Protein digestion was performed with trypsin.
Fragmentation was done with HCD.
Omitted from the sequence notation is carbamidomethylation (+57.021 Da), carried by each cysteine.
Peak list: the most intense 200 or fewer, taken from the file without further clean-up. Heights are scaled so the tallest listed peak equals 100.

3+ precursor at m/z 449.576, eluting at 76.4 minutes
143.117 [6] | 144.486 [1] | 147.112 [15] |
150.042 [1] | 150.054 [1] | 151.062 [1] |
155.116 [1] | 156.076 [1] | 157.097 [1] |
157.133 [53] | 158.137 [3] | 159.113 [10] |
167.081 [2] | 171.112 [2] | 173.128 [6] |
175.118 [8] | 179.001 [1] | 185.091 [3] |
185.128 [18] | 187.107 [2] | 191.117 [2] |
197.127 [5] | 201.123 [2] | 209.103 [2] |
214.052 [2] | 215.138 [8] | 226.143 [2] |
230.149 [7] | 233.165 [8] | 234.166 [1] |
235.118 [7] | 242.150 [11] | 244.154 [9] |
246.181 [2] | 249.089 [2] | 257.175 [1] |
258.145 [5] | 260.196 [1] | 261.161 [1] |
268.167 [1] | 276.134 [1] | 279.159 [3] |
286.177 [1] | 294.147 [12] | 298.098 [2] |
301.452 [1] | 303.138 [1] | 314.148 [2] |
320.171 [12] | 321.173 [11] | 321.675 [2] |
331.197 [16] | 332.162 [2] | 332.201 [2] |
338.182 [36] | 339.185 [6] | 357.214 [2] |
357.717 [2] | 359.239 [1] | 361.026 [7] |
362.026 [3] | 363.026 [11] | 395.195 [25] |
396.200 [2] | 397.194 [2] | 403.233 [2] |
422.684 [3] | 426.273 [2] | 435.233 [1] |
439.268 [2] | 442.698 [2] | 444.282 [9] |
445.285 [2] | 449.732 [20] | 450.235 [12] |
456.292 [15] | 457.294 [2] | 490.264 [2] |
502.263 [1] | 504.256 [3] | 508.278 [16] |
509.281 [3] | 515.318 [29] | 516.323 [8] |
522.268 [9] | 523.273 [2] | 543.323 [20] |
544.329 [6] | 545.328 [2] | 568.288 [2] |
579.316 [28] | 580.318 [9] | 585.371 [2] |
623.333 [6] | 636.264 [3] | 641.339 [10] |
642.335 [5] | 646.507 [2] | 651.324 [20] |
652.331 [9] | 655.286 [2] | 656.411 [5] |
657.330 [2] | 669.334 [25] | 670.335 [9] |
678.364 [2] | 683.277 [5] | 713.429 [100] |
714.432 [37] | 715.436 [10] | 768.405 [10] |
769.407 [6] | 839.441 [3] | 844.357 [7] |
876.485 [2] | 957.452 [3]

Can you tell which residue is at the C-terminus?
K, lysine.

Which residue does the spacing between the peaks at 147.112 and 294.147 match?
The distance between the peaks is 147.035, which fits the residue mass of methionine (M) with oxidation, 147.035.

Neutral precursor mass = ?
The neutral mass is 1345.706 Da, from (m/z − 1.00728) × 3.

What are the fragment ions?
147.112 is y1 | 294.147 is y2 | 395.195 is y3 | 508.278 is y4 | 579.316 is y5 | 201.123 is b2 | 338.182 is b3 | 435.233 is b4 | 522.268 is b5 | 669.334 is b6 | 768.405 is b7 | 839.441 is b8 | 230.149 is y2-CH4SO | 331.197 is y3-CH4SO | 444.282 is y4-CH4SO | 490.264 is y4-H2O | 515.318 is y5-CH4SO | 320.171 is b3-H2O | 504.256 is b5-H2O | 651.324 is b6-H2O | 173.128 is a2 | 641.339 is a6 | 268.167 is int(ALT-H2O) | 286.177 is int(ALT) | 314.148 is int(PSF-H2O) | 332.162 is int(PSF) | 502.263 is int(PSFVA) | 332.201 is y3-CH4SO iso1 | 339.185 is b3 iso1 | 396.200 is y3 iso1 | 445.285 is y4-CH4SO iso1 | 509.281 is y4 iso1 | 516.323 is y5-CH4SO iso1 | 523.273 is b5 iso1 | 580.318 is y5 iso1 | 652.331 is b6-H2O iso1 | 670.335 is b6 iso1 | 769.407 is b7 iso1

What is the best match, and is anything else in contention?
- SLHPSFVALTM(ox)K [0.99]

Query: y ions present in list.
y1, y2, y3, y4 and y5.

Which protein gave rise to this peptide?
KAP NTPase domain-containing protein (Bd0194, Q6MR98, Bdellovibrio bacteriovorus), residues 552 to 563.

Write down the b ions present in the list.
b2, b3, b4, b5, b6, b7 and b8.